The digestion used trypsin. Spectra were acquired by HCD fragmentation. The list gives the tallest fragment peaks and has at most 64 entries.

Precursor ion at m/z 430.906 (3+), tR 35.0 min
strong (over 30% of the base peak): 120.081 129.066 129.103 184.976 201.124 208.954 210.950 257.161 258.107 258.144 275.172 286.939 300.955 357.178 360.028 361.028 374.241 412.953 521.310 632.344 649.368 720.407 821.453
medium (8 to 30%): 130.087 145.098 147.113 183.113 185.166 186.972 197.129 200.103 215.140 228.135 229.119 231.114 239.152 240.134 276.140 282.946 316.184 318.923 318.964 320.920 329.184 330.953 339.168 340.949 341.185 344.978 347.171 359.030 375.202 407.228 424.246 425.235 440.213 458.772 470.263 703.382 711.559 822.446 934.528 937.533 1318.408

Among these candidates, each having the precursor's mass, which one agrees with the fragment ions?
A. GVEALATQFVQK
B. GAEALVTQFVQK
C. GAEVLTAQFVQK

Candidate C, GAEVLTAQFVQK. Series b and y, matched ions: 9 for A, 7 for B and 11 for C.

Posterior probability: 0.99
Labelled peaks:
y4	521.310
y5-NH3	632.344
y3	374.241
b2	129.066
y2-NH3	258.144
b3	258.107
y7	821.453
y2	275.172
immonium F	120.081
y5	649.368
y6	720.407
b4	357.178
y2-H2O	257.161
y1-H2O	129.103
internal-EV-CO	201.124
y1	147.113
internal-VQ	228.135
internal-EV	229.119
a4	329.184
internal-AQ	200.103
internal-QFV	375.202
y1-NH3	130.087
y6-NH3	703.382
precursor-NH3^3+	425.235
y8-H2O^2+	458.772
internal-LT-H2O	197.129
b5	470.263
internal-LT	215.140
internal-AQF	347.171
b4-H2O	339.168